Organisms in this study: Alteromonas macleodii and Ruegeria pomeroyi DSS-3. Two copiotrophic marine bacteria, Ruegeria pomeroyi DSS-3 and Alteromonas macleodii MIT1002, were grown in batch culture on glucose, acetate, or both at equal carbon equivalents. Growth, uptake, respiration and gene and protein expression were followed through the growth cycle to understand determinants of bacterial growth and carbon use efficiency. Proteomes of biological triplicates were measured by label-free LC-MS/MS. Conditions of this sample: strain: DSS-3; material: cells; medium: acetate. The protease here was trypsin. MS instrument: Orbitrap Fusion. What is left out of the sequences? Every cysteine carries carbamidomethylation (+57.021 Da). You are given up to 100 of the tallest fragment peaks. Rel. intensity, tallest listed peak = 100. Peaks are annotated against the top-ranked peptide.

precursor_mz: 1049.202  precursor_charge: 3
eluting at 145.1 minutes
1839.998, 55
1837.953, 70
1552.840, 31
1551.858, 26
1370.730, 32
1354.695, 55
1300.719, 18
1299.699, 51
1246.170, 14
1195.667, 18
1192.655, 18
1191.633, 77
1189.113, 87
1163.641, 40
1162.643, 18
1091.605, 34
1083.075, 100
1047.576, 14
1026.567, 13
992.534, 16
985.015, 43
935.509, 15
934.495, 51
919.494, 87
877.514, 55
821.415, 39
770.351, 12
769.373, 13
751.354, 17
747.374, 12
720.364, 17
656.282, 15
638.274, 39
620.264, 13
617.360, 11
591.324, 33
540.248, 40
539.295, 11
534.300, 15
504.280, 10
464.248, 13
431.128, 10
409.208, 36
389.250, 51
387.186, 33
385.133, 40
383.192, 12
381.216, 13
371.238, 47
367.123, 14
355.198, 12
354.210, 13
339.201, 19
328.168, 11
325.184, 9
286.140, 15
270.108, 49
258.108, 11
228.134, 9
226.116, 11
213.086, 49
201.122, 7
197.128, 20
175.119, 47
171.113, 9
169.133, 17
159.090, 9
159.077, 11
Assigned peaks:
  175.119 y1
  389.250 y3
  504.280 y4
  617.360 y5
  877.514 y7
  992.534 y8
  1091.605 y9
  1162.643 y10
  1299.699 y11
  1370.730 y12
  1837.953 y16
  919.494 y16 2+
  985.015 y17 2+
  1083.075 y19 2+
  1189.113 y21 2+
  159.077 b2
  387.186 b4
  656.282 b7
  769.373 b8
  371.238 y3-H2O
  638.274 b7-H2O
  751.354 b8-H2O
  169.133 int PV-CO
  171.113 int GL
  197.128 int PV
  213.086 int PD
  258.108 int QE
  270.108 int DGP
  286.140 int GLD
  328.168 int PVM
  339.201 int PLQ
  383.192 int LDGP
  385.133 int DGPD
  409.208 int PDPV
  540.248 int PDPVM
Assignment: TGLDGPDLPDPVMPLQEAHAVDFIIDTLR (99%)
Modifications: none
Formula: C140H221N35O45S
Calculated mass: 3144.5802 Da
Explained intensity: 63%
Backbone bonds with an ion: 17 of 28
Protein match: Inosine-uridine preferring nucleoside hydrolase (iunH, Q5LQL8)
Residues: 87-115